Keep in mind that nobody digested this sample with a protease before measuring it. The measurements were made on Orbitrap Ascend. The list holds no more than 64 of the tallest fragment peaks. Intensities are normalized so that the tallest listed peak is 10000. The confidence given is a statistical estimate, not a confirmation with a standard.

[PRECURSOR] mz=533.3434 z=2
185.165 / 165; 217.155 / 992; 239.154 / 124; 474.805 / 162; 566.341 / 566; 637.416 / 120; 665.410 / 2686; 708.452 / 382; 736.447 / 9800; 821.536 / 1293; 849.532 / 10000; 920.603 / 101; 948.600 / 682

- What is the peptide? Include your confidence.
  RPAGALVALVV
Probability correct: 98%

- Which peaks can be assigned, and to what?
  849.532 b9+; 736.447 b8+; 665.410 b7+; 821.536 a9+; 217.155 y2+; 948.600 b10+; 566.341 b6+; 708.452 a8+; 474.805 b10++; 637.416 a7+; 920.603 a10+

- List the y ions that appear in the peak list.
  y2.

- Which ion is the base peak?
  It is b9+ at m/z 849.532: the first 9 residues (RPAGALVAL), charge 1+.

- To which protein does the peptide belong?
  Peroxisomal leader peptide-processing protease (TYSND1, Q2T9J0), residues 270 to 280.

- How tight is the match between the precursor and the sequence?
  The computed m/z is 533.3426; the error is therefore +1.5 ppm.